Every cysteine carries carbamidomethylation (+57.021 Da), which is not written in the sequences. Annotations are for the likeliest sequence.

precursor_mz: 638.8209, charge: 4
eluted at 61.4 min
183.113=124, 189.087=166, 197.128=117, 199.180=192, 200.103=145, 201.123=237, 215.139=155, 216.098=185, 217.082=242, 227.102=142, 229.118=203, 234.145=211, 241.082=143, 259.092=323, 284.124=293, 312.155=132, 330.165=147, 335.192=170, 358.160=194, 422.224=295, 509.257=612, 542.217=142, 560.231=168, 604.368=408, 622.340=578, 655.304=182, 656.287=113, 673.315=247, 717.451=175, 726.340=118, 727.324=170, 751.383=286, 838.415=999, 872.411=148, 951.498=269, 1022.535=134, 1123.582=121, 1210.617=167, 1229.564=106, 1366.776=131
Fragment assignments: y8 at 838.42; y5 at 509.26; y6 at 622.34; internal EE at 259.09; y4 at 422.22; y7 at 751.38; y9 at 951.50; b6 at 673.32; internal SE at 217.08; internal IS at 201.12; y2 at 234.15; internal VE at 229.12; internal VEE at 358.16; b2 at 216.10; b6-H2O at 655.30; b7-NH3 at 727.32; y3 at 335.19; b5 at 560.23; y12 at 1210.62; internal ST at 189.09; b8 at 872.41; internal SEL at 330.17; internal AQ at 200.10; internal EE-H2O at 241.08; b5-H2O at 542.22; y10 at 1022.54; internal SEL-H2O at 312.16; internal IS-H2O at 183.11; y11 at 1123.58; b7-H2O at 726.34; b6-NH3 at 656.29; b11 at 1229.56
Peptide matches:
  NTQSELAQVEEISTAISELSSTSK - 0.99
Modified residues: none
Chemical formula: C105H178N28O45
Monoisotopic mass: 2551.2501 Da
Precursor mass error: +1.7 ppm
Intensity explained: 82%
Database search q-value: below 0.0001
From protein: Methyl-accepting chemotaxis protein (VSAL_II0170, B6EQF2)
Residues: 291-314
Neutral mass: 2551.254 Da
Order taken from the database: N1-T2, Q3-E5, A7-Q8, V9-E11, S23-K24

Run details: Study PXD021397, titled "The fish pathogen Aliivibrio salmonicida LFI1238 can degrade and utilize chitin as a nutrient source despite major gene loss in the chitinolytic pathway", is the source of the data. Origin (species): Aliivibrio salmonicida LFI1238. Recorded for this sample: strain: LFI1238; medium: minimal medium with 1% beta-chitin as sole carbon source; time: mid-exponential phase. The enzyme used for digestion was trypsin. How were the spectra acquired? On Q Exactive, using HCD.